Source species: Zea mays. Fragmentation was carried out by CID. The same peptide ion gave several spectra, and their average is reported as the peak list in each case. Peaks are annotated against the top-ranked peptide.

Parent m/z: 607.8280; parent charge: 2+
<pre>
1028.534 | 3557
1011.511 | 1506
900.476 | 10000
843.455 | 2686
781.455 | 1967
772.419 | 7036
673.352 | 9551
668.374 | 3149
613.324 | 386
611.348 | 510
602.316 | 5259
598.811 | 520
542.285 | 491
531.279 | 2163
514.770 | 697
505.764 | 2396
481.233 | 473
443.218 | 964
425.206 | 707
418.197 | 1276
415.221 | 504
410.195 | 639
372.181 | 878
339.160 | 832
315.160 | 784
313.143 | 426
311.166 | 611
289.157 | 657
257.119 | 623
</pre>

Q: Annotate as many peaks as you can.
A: 289.157 (y2), 418.197 (y3), 531.279 (y4), 602.316 (y5), 673.352 (y6), 772.419 (y7), 843.455 (y8), 900.476 (y9), 1028.534 (y10), 514.770 (y10^2), 315.160 (b3), 372.181 (b4), 443.218 (b5), 542.285 (b6), 613.324 (b7), 1011.511 (y10-17), 505.764 (y10-18^2), 425.206 (b5-18), 415.221 (a5), 598.811 (precursor-18^2), 257.119 (int(QGA))

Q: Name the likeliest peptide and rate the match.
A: SVQGAVAAIENR
Conf.: 99%

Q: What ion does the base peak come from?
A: The peak at m/z 900.476 comes from y9, that is, the last 9 residues (GAVAAIENR), charge 1+.

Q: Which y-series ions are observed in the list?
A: y2, y3, y4, y5, y6, y7, y8, y9 and y10.

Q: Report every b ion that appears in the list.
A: b3, b4, b5, b6 and b7.